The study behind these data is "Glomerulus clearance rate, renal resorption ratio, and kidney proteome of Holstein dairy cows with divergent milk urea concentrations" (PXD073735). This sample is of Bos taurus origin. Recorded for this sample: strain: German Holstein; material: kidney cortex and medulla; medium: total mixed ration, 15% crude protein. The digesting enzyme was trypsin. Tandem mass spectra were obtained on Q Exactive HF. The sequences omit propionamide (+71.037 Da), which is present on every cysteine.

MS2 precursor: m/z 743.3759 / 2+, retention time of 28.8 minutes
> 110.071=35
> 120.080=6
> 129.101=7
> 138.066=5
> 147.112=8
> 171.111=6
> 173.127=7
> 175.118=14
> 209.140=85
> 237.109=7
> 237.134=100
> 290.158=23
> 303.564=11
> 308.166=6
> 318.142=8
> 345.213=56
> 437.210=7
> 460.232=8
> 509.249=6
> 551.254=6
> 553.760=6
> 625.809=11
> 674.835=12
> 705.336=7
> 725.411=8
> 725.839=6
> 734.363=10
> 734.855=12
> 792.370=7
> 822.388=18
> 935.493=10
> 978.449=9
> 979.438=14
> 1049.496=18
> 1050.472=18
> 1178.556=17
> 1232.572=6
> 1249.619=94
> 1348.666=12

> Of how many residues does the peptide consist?
Length: 13 residues.

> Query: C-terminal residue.
Arginine (R)

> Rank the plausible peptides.
HVAENLGKEFGER
Posterior probability: 99%

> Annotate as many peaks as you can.
- immonium H, 110.071
- immonium F, 120.080
- internal VA, 171.111
- y1, 175.118
- a2, 209.140
- b2, 237.134
- b3-H2O, 290.158
- b3, 308.166
- b4, 437.210
- b5, 551.254
- y12++, 674.835
- prec-H2O++, 734.363
- prec-NH3++, 734.855
- y8, 935.493
- y10, 1178.556
- y11-NH3, 1232.572
- y11, 1249.619
- y12, 1348.666

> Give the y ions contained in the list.
y1, y8, y10, y11 and y12.

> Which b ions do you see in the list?
b2, b3, b4 and b5.